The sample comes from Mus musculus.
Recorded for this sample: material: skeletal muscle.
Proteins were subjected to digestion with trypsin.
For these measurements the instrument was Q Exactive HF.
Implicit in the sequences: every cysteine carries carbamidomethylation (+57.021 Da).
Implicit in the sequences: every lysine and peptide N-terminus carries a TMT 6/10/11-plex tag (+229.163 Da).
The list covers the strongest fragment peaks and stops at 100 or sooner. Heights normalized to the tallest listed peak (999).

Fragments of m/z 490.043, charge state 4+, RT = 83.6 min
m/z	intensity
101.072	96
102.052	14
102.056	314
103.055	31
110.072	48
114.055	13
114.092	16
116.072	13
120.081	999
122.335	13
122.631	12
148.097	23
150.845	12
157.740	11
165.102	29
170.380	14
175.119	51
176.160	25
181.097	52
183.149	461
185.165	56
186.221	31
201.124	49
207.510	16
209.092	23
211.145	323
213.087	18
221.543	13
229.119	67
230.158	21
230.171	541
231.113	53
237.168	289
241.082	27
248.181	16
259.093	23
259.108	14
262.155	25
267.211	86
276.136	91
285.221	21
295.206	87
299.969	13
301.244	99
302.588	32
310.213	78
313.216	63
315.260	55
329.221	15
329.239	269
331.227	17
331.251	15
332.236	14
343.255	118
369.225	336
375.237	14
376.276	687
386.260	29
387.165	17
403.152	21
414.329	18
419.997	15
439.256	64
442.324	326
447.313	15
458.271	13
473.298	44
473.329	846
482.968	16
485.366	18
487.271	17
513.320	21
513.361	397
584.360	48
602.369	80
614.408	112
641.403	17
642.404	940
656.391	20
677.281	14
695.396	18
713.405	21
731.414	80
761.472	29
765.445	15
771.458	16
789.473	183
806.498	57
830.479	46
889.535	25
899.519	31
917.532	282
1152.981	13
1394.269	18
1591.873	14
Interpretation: VLAEFQPLVEEPK
Chance of being right: 0.99
Mods: only the fixed ones | Molecular formula: C86[13C]8H151N17[15N]2O25 | Calculated mass: 1956.1338 Da | Share of listed intensity explained: 80% | Bonds covered: 11 of 12 | Protein match: Albumin (Alb, P07724) | Residues: 397-409 | Taxon: Mus musculus | Neutral mass: 1956.143 Da | Cleavage: one end was not made by the enzyme
Peak identities: 376.276 is y1, 473.329 is y2, 237.168 is y2^2+, 602.369 is y3, 731.414 is y4, 830.479 is y5, 329.239 is b1, 442.324 is b2, 513.361 is b3, 642.404 is b4, 789.473 is b5, 917.532 is b6, 584.360 is y3-18, 713.405 is y4-18, 771.458 is b5-18, 899.519 is b6-18, 301.244 is a1, 414.329 is a2, 485.366 is a3, 614.408 is a4, 889.535 is a6, 183.149 is internal PL-28, 201.124 is internal VE-28, 211.145 is internal PL, 229.119 is internal VE, 241.082 is internal EE-18, 259.093 is internal EE, 276.136 is internal FQ, 310.213 is internal PLV, 439.256 is internal PLVE, 101.072 is imm(Q), 102.056 is imm(E), 120.081 is imm(F), 230.171 is tag ion